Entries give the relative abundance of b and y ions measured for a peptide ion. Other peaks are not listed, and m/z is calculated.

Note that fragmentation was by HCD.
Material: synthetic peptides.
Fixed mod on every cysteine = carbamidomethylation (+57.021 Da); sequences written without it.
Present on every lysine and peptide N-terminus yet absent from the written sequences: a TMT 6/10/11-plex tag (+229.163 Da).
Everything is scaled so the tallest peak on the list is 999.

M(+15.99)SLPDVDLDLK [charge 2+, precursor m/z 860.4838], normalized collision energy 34
```text
376.276|460 <y1+>
377.206|110 <b1+>
464.238|200 <b2+>
489.360|999 <y2+>
572.327|10 <y8++>
577.322|140 <b3+>
604.387|190 <y3+>
717.471|400 <y4+>
789.401|50 <b5+>
832.498|180 <y5+>
888.470|20 <b6+>
931.566|270 <y6+>
1003.497|40 <b7+>
1046.593|60 <y7+>
1143.646|609 <y8+>
1231.608|40 <b9+>
1256.730|140 <y9+>
1343.762|110 <y10+>
```

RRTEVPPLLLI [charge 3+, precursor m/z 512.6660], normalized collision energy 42
```text
132.102|110 <y1+>
245.186|100 <y2+>
386.735|100 <b4++>
436.269|110 <b5++>
484.796|170 <b6++>
533.322|360 <b7++>
575.863|999 <y10++>
589.864|569 <b8++>
646.406|180 <b9++>
871.531|30 <b5+>
1150.719|20 <y10+>
1178.721|20 <b8+>
```

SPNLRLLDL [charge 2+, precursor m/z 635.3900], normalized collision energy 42
```text
132.102|90 <y1+>
247.129|210 <y2+>
317.202|999 <b1+>
360.213|30 <y3+>
399.245|799 <b5++>
414.255|10 <b2+>
455.787|180 <b6++>
477.293|70 <y8++>
512.329|250 <b7++>
528.298|939 <b3+>
569.843|799 <b8++>
629.398|80 <y5+>
641.382|310 <b4+>
742.482|60 <y6+>
856.525|40 <y7+>
910.567|40 <b6+>
953.578|300 <y8+>
```

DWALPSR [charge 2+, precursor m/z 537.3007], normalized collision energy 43
```text
175.119|539 <y1+>
262.151|30 <y2+>
345.197|579 <b1+>
359.204|280 <y3+>
472.288|80 <y4+>
531.276|470 <b2+>
543.325|100 <y5+>
602.314|999 <b3+>
715.398|310 <b4+>
729.404|579 <y6+>
```